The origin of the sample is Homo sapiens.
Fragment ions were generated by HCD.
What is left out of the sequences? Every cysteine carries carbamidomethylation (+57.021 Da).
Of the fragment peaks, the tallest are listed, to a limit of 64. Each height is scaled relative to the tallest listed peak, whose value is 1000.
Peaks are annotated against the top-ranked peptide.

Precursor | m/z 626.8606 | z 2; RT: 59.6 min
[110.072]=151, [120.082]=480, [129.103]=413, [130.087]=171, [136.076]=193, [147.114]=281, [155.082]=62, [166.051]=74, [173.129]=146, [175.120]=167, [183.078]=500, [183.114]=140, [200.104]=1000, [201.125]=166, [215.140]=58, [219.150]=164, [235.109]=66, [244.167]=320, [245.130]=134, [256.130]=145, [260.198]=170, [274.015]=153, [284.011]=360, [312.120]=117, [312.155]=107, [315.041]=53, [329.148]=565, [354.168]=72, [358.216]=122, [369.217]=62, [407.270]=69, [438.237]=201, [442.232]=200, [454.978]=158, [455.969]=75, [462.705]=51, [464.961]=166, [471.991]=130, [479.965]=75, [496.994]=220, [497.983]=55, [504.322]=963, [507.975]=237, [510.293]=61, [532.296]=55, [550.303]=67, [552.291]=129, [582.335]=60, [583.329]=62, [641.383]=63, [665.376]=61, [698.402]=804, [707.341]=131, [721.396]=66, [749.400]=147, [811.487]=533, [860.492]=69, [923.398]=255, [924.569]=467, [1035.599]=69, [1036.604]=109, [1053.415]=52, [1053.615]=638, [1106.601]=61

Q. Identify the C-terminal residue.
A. K = lysine.

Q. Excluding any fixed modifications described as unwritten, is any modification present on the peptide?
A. Modifications to report: none.

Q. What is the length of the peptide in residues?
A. 11 residues long.

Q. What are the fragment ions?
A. 110.072 imm H, 120.082 imm F, 129.103 y1-H2O, 130.087 y1-NH3, 147.114 y1, 183.078 b2-NH3, 200.104 b2, 245.130 internal-PF, 260.198 y2, 312.120 b3-NH3, 329.148 b3, 358.216 internal-PFL, 407.270 y3, 442.232 b4, 504.322 y4, 582.335 y10-H2O++, 641.383 y5, 698.402 y6, 749.400 b7, 811.487 y7, 924.569 y8, 1035.599 y9-H2O, 1053.615 y9, 1106.601 b10

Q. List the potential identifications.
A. AQELLGHPFLK 99%

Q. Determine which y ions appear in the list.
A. y1, y2, y3, y4, y5, y6, y7, y8 and y9.

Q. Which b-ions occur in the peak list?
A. b2, b3, b4, b7 and b10.

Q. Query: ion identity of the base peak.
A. The peak at m/z 200.104 is assigned to b2, which represents the first 2 residues (AQ), charge 1+.

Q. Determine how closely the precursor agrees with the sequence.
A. Calc. m/z 626.8561, error +7.3 ppm.